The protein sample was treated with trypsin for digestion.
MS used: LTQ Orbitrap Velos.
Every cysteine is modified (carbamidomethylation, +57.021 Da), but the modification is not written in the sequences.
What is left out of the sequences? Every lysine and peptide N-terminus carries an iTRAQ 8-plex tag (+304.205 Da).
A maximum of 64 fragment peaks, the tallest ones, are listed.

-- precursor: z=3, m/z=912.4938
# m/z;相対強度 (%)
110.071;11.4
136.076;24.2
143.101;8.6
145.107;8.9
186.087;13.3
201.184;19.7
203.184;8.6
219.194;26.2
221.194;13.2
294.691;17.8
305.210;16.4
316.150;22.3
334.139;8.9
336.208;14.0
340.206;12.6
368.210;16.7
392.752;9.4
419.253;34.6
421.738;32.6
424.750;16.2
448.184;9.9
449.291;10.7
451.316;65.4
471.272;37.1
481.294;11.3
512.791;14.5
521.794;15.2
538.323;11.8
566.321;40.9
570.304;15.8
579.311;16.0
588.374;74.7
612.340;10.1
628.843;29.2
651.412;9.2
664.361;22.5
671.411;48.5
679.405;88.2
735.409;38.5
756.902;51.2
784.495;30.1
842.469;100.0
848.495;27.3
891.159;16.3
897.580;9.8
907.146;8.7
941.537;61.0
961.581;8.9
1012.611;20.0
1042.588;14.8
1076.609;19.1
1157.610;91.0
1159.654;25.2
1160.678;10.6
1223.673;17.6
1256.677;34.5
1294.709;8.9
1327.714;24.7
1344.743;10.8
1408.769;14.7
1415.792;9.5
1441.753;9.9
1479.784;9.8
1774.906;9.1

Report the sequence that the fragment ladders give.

Neutral mass 2734.460 Da (precursor m/z 912.4938, 3+).

The y ions, taken from the C-terminus, build up from water plus a proton (19.018):
y1 451.316: +432.298 = K(+304.21)
y2 588.374: +137.058 = H
y3 735.409: +147.035 = M(+15.99)
y4 848.495: +113.086 = L/I
y5 961.581: +113.086 = L/I
y6 1076.609: +115.028 = D
y7 1223.673: +147.064 = F
y8 1294.709: +71.036 = A
y10 1479.784: +185.075 = a gap that may be A + N, or G + Q (this step gives no order)
Final y -> MH+: 1255.68 = an unread stretch

b series read N-terminus first; origin at a proton (1.007):
b1 419.253: +418.246 = N with the terminal +304.21
b2 566.321: +147.068 = F
b3 679.405: +113.084 = L/I
b4 842.469: +163.064 = Y
b5 941.537: +99.068 = V
b6 1042.588: +101.051 = T
b7 1157.610: +115.022 = D
b8 1256.677: +99.067 = V
b9 1327.714: +71.037 = A
b10 1441.753: +114.039 = N

The matched sequence, NFLYVTDVANAFDIIM[Oxidation]HK, has a theoretical mass of 2734.461 Da. The masses do not tell L from I, so that choice is not read from the ladders.

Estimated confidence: confident
Fragment ions:
ion	m/z
immonium H	110.071
immonium Y	136.076
internal-AN	186.087
y2 2+	294.691
cleaved tag	305.210
internal-VTD	316.150
internal-AFD	334.139
y3-CH4SO 2+	336.208
y3 2+	368.210
y4-CH4SO 2+	392.752
b1	419.253
y4 2+	424.750
internal-NAFD	448.184
y5-CH4SO 2+	449.291
y1	451.316
y5 2+	481.294
a2	538.323
b2	566.321
y2	588.374
y7 2+	612.340
a3	651.412
y3-CH4SO	671.411
b3	679.405
y3	735.409
y4-CH4SO	784.495
b4	842.469
y4	848.495
precursor-CH4SO 3+	891.159
y5-CH4SO	897.580
b5	941.537
y5	961.581
y6-CH4SO	1012.611
b6	1042.588
y6	1076.609
b7	1157.610
y7	1223.673
b8	1256.677
y8	1294.709
b9	1327.714
y10-CH4SO	1415.792
b10	1441.753
y10	1479.784
b13	1774.906